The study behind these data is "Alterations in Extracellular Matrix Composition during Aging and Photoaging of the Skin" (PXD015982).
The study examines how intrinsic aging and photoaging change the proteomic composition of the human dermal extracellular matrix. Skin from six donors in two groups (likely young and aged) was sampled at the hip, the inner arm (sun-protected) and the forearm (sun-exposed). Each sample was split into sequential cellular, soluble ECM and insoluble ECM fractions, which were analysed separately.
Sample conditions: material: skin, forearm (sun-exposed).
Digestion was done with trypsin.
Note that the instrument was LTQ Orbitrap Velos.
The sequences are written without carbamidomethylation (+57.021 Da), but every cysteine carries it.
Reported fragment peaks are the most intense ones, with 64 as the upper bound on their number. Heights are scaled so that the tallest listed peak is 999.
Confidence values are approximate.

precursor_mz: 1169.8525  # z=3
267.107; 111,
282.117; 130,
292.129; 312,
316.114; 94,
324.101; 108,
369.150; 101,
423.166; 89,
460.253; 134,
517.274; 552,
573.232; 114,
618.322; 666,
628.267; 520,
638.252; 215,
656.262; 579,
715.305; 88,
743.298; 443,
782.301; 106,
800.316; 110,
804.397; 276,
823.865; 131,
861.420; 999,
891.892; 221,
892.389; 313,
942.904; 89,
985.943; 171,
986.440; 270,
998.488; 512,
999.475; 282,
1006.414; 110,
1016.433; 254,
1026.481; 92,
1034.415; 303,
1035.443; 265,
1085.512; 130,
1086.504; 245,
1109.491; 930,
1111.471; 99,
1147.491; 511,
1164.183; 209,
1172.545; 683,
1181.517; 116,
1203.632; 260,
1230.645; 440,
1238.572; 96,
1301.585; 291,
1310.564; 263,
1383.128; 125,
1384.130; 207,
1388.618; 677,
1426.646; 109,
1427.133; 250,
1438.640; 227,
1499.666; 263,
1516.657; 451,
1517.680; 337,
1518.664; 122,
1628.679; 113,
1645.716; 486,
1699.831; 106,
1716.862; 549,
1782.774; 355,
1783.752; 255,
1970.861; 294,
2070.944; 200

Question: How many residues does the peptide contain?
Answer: Length: 33 residues.

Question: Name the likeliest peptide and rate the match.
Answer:
  SGETSGHSGSFLYQVSTHEQSESSHGWTGPSTR: secure, 99%

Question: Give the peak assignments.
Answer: 861.42 y8, 1172.55 y11, 1388.62 y13, 618.32 y6, 656.26 b7, 517.27 y5, 628.27 a7, 998.49 y9, 1147.49 b12, 1645.72 y15, 743.30 b8, 1782.77 y16, 892.39 y16(2+) isotope, 292.13 int(YQ), 1034.42 b11, 1970.86 y18, 1301.59 y12, 804.40 y7, 986.44 y18(2+) isotope, 1499.67 y14-17, 1310.56 b13, 891.89 y16(2+), 638.25 b7-18, 1164.18 p-17(3+), 985.94 y18(2+), 460.25 y4, 1085.51 y10, 282.12 int(SGH), 1383.13 y25(2+), 1628.68 y15-17, 267.11 int(HE), 800.32 b9, 1426.65 y26(2+), 782.30 b9-18, 369.15 int(SGHS), 715.31 a8

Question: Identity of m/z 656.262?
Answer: You are looking at b7 at m/z 656.262, which corresponds to the first 7 residues (SGETSGH), charge 1+.